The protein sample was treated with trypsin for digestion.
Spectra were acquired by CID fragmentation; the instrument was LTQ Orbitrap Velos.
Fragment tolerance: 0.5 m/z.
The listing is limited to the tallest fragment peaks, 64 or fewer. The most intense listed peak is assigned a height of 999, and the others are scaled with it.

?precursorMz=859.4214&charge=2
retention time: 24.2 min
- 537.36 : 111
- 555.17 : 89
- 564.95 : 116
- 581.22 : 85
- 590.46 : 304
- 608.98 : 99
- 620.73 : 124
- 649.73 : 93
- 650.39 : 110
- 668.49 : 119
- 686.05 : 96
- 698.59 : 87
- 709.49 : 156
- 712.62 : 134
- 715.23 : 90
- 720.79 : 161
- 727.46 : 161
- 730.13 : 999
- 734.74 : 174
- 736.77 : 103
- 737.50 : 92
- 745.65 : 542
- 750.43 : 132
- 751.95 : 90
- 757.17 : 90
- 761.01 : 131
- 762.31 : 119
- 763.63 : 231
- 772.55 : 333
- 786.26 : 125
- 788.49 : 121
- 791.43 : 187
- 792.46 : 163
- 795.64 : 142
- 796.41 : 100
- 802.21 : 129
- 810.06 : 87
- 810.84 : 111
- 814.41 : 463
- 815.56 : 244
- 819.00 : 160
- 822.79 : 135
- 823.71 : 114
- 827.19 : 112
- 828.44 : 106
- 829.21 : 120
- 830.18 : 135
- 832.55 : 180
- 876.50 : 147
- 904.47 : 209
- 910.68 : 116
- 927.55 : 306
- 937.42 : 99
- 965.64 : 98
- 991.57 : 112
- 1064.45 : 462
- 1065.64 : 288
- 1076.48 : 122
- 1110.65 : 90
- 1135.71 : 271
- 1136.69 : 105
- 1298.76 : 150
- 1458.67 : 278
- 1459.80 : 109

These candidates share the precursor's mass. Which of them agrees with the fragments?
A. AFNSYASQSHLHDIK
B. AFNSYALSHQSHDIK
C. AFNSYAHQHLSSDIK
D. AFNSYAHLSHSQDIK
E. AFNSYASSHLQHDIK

The answer is D, AFNSYAHLSHSQDIK.

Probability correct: 99%
Assignments: y5 = 590.46; y6 = 727.46; y7 = 814.41; y8 = 927.55; y9 = 1064.45; y10 = 1135.71; y11 = 1298.76; y13^2+ = 750.43; b7 = 791.43; b8 = 904.47; b9 = 991.57; b13 = 1458.67; b13^2+ = 730.13; b10-H2O = 1110.65; y7 M+1 = 815.56; y9 M+1 = 1065.64; y10 M+1 = 1136.69; b13 M+1 = 1459.80